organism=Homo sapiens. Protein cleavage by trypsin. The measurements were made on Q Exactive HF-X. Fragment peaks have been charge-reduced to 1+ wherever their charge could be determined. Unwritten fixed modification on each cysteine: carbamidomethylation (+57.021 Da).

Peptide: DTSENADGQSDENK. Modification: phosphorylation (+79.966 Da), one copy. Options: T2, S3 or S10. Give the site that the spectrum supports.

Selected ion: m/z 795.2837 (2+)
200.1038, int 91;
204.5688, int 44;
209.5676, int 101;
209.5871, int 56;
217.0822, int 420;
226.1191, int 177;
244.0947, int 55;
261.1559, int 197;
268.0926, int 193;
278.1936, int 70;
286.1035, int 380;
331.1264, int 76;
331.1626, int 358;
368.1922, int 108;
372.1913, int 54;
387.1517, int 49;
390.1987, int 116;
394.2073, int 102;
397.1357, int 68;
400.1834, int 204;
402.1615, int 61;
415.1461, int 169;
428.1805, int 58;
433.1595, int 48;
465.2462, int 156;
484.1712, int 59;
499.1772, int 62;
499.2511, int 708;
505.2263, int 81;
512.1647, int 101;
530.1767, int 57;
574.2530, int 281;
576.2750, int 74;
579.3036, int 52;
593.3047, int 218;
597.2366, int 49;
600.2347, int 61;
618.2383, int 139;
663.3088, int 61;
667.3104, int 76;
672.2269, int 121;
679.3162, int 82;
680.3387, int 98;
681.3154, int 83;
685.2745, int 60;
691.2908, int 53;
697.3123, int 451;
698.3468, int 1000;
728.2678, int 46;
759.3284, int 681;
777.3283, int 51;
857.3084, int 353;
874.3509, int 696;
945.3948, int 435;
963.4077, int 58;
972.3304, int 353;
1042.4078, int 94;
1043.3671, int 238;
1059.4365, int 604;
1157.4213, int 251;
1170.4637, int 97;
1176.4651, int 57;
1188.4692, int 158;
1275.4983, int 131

The signal assigned to y7 at 857.3084, y8 at 972.3304 and y10 at 1157.4213 is compatible with S10 and not with S3. With the modification on S10 there is a fit to b2 at 217.0822, y7 at 857.3084 and y8 at 972.3304; with it on T2 there is not. The modified residue is S10: DTSENADGQS[+79.9663]DENK.

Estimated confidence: firm
Peak assignments: 217.08 (b2); 244.09 (int EN); 261.16 (y2); 286.10 (b3-H2O); 331.13 (int SEN); 372.19 (y3-H2O); 390.20 (y3); 402.16 (int SENA); 415.15 (b4-H2O); 433.16 (b4); 505.23 (y4); 530.18 (b5-NH3); 574.25 (y5-H3PO4); 600.23 (b6-H2O); 618.24 (b6); 672.23 (y5); 759.33 (y7-H3PO4); 857.31 (y7); 874.35 (y8-H3PO4); 945.39 (y9-H3PO4); 972.33 (y8); 1043.37 (y9); 1059.44 (y10-H3PO4); 1157.42 (y10); 1188.47 (y11-H3PO4); 1275.50 (y12-H3PO4)